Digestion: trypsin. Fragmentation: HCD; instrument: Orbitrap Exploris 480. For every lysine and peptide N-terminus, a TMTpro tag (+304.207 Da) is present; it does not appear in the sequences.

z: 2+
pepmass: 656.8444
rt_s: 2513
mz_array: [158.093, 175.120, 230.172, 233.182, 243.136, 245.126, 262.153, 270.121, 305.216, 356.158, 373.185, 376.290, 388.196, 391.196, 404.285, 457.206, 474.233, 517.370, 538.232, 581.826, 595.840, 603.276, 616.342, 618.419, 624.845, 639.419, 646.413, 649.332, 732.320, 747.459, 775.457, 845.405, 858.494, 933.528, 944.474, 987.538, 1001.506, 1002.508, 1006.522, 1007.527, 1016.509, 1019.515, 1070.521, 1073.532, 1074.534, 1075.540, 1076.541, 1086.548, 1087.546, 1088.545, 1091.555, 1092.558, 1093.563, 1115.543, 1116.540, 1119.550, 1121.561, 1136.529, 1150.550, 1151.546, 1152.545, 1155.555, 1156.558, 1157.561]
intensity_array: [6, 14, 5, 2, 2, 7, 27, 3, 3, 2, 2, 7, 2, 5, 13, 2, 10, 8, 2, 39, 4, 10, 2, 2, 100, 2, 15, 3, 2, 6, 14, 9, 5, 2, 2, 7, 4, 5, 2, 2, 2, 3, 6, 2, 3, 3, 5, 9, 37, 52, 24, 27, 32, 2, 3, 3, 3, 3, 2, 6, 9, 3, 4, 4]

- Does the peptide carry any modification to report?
  Yes, specifically oxidation on M5.

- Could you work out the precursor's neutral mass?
  The calculation (m/z − 1.00728) × 2 returns 1311.674 Da.

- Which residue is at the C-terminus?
  Residue: arginine (R).

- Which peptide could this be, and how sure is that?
  VLEEM[+15.9949]ESR (confidence 0.99)

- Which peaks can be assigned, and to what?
  - 158.093: y1-NH3
- 175.120: y1
- 245.126: y2-NH3
- 262.153: y2
- 305.216: intact tag
- 373.185: y3-H2O
- 376.290: a1
- 391.196: y3
- 404.285: b1
- 474.233: y4-CH4SO
- 517.370: b2
- 538.232: y4
- 603.276: y5-CH4SO
- 618.419: a3
- 624.845: precursor-CH4SO^2
- 646.413: b3
- 732.320: y6-CH4SO
- 747.459: a4
- 775.457: b4
- 845.405: y7-CH4SO
- 858.494: b5-CH4SO
- 987.538: b6-CH4SO

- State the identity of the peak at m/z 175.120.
  The peak at m/z 175.120 comes from y1, that is, the last residue (R), charge 1+.

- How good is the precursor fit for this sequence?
  The theoretical value, m/z 656.8405, yields a relative error of +5.9 ppm.

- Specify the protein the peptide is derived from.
  Protein lin-7 homolog C (Lin7c, O88952), residues 177 to 184.

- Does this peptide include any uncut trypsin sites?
  There are none.